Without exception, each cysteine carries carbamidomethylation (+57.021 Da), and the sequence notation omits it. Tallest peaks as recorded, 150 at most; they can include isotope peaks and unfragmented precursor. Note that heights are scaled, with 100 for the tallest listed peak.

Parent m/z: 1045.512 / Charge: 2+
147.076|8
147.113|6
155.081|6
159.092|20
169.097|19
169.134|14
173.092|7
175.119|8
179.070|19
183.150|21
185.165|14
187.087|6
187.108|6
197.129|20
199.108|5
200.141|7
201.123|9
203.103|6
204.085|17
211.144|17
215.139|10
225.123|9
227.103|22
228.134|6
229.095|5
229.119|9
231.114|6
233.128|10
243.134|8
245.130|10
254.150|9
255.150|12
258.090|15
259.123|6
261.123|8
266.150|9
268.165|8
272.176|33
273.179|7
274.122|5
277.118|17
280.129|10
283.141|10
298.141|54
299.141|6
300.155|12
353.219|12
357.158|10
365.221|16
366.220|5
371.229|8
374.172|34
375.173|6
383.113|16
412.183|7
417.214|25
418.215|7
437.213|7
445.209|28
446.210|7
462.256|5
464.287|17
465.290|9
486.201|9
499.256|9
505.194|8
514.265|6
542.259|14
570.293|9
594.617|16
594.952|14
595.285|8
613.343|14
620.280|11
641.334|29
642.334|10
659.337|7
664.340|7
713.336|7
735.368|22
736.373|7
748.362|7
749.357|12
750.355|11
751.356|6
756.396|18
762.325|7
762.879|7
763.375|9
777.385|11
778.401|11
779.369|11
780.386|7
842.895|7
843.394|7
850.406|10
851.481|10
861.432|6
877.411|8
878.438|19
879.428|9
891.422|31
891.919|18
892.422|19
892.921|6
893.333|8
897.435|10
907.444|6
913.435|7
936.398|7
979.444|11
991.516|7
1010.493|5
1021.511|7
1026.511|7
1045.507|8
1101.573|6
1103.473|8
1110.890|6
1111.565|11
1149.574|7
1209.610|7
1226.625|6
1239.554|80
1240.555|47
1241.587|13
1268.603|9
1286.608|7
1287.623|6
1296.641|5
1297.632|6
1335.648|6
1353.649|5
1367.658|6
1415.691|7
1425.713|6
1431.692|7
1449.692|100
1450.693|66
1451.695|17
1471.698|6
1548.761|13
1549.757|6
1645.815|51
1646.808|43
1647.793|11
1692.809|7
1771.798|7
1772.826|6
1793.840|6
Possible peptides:
1. APEFPVPIPYEDSWDSLK	high, 99%
Bonds covered: 10 of 17; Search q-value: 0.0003; Neutral mass: 2089.009 Da
Fragment matches:
m/z 147.113: y1
m/z 159.092: imm(W)
m/z 169.097: b2
m/z 280.129: b3-H2O
m/z 298.141: b3
m/z 299.141: b3 13C
m/z 374.172: int PEF
m/z 375.173: int PEF 13C
m/z 417.214: a4
m/z 418.215: a4 13C
m/z 445.209: b4
m/z 446.210: b4 13C
m/z 462.256: y4
m/z 505.194: int PYED
m/z 514.265: a5
m/z 542.259: b5
m/z 570.293: int PEFPV
m/z 620.280: y10²⁺
m/z 641.334: b6
m/z 642.334: b6 13C
m/z 735.368: y6
m/z 736.373: y6 13C
m/z 979.444: y8
m/z 1045.507: p²⁺
m/z 1239.554: y10
m/z 1240.555: y10 13C
m/z 1431.692: y12-H2O
m/z 1449.692: y12
m/z 1450.693: y12 13C
m/z 1451.695: y12 13C2
m/z 1548.761: y13
m/z 1549.757: y13 13C
m/z 1645.815: y14
m/z 1646.808: y14 13C

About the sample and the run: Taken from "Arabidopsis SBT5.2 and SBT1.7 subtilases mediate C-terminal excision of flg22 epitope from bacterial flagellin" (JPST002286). Conditions of this sample: organism: Arabidopsis thaliana; strain: Columbia; material: leaf apoplastic fluid; genotype: wild type; extract: Lys-C/trypsin digest. The digestion used trypsin. Instrument: Q Exactive (fragmentation by HCD).